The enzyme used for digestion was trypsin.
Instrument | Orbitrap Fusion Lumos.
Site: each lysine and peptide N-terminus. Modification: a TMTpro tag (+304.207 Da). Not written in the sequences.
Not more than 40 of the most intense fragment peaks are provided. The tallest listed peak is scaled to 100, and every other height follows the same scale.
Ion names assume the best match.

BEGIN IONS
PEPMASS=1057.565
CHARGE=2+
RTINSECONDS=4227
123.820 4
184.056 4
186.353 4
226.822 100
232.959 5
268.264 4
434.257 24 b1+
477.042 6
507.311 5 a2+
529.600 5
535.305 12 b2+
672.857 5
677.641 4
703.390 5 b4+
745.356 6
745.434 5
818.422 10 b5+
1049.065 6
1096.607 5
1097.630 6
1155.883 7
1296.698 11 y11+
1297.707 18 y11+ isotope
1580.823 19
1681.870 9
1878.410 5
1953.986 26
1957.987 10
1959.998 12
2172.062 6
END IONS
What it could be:
- ETPADAEVISHQLMLR (90%)
Elemental formula: C85[13C]7H153N23[15N]2O29S; Matched intensity: 25%; Bond coverage: 4 of 15; Neutral mass: 2113.115 Da; Residues the ladder does not order: P3-A4, A6-R16